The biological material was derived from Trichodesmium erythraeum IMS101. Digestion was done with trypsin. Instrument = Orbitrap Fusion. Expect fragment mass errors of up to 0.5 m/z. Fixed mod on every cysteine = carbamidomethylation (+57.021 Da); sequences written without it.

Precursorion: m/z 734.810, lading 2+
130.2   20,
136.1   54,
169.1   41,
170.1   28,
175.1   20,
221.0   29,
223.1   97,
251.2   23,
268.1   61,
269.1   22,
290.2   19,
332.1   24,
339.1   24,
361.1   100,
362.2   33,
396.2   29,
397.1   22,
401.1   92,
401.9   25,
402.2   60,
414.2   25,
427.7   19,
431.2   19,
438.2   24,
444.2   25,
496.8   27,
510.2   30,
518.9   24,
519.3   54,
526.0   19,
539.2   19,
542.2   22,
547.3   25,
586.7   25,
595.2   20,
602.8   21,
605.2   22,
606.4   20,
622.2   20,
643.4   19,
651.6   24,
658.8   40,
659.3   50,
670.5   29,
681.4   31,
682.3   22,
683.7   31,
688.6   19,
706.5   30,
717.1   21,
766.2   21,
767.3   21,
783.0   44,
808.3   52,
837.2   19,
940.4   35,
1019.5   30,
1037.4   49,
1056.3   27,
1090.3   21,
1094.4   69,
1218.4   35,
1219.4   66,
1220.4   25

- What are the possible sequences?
  HIYYGDDEDWR
Estimated confidence: 99%
Alternatives: none in contention

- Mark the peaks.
  361.1 [y2], 223.1 [a2], 136.1 [Y immonium], 1218.4 [y9], 362.2 [y2 iso1], 396.2 [b3-H2O], 414.2 [b3], 251.2 [b2], 605.2 [y4], 1090.3 [b9-H2O], 175.1 [y1]

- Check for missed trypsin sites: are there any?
  Zero missed sites.

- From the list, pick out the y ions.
  y1, y2, y4 and y9.

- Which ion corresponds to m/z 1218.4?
  The signal at m/z 1218.4 is annotated y9: the last 9 residues (YYGDDEDWR), charge 1+.